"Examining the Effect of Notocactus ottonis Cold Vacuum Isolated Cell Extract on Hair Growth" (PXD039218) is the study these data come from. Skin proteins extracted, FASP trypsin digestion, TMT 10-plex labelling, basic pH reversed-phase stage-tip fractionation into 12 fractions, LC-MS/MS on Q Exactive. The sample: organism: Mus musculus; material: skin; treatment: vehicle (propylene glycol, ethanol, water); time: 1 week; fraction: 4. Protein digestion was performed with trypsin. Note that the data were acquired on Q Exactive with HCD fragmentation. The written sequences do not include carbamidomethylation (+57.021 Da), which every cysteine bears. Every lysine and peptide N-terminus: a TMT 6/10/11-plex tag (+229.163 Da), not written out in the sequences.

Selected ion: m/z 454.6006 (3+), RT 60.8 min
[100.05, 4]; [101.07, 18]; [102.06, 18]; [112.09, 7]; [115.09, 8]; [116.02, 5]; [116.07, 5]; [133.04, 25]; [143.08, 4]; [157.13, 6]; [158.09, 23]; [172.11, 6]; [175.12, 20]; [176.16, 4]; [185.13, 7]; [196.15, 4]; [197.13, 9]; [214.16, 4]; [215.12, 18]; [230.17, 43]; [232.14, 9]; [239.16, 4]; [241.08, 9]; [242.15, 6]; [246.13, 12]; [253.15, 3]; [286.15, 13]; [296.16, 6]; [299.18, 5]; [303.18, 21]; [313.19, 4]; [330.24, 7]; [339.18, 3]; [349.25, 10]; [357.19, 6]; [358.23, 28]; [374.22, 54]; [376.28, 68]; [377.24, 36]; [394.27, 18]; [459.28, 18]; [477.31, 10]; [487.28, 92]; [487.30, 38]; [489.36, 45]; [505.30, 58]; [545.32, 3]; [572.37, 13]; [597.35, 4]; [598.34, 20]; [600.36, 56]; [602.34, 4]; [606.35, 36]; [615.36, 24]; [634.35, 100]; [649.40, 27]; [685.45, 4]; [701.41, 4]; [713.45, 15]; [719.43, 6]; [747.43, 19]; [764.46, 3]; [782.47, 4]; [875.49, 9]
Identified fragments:
101.07: immonium Q
102.06: immonium E
112.09: immonium R-NH3
115.09: int(AA-CO)
143.08: int(AA)
157.13: int(LA-CO)
158.09: y1-NH3
175.12: y1
185.13: int(LA)
214.16: int(LQ-CO)
215.12: y2-NH3
230.17: cleaved tag
232.14: y2
242.15: int(LQ)
286.15: y3-NH3
303.18: y3
313.19: int(QLA)
349.25: a1
357.19: y4-NH3
374.22: y4
377.24: b1
477.31: a2
487.30: y5
505.30: b2
598.34: y6-NH3
606.35: a3
615.36: y6
634.35: b3
719.43: a4
747.43: b4
875.49: b5
Assignment: FQELQLAAGR
Posterior probability: 99%
Modified residues: only the fixed ones | Calculated mass: 1360.7666 Da | Precursor mass error: +9.8 ppm | Share of listed intensity explained: 56% | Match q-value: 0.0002 | Neutral mass: 1360.780 Da